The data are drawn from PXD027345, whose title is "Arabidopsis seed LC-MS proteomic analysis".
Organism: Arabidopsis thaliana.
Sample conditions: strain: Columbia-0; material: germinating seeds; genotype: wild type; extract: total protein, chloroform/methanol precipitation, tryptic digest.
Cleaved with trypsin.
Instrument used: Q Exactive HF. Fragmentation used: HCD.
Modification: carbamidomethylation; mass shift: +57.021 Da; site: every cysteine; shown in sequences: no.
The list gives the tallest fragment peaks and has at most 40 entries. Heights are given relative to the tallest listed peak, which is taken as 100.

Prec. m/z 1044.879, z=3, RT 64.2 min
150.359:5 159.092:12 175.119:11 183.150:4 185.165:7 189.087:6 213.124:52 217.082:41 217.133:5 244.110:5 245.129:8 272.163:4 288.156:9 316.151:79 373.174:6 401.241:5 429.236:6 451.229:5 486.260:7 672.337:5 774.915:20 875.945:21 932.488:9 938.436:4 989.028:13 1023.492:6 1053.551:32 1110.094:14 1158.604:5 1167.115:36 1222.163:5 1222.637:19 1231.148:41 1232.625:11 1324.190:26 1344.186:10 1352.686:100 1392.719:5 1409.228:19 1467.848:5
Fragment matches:
y1+ +R 175.119
y3+ +FE 451.229
y8+ 1053.551
y11+ +PLE 1392.719
y12++ +R 774.915
y14++ +SD 875.945
y15++ +I 932.488
y16++ +L 989.028
y18++ +IE 1110.094
y19++ +N 1167.115
y20++ +Q 1231.148
y21++ +W 1324.190
y22++ +G 1352.686
y23++ +I 1409.228
b2+ +TD 217.082
b3+ +V 316.151
b4+ +I 429.236
b5+ +G 486.260
b6+ +W 672.337
y19-NH3++ 1158.604
y20-NH3++ 1222.637
y22-NH3++ 1344.186
a2+ 189.087
a3+ 288.156
a4+ 401.241
internal-GW 244.110
imm W 159.092
Likeliest peptide: TDVIGWQNIELISDRPLETMLKEFER
Certainty: 99%
Elemental formula: C139H222N36O44S
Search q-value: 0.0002
Observed mass: 3131.615 Da
Stretches of unproven order: T1-D2, I9-E10, S13-D14, P16-E18, T19-E23, F24-E25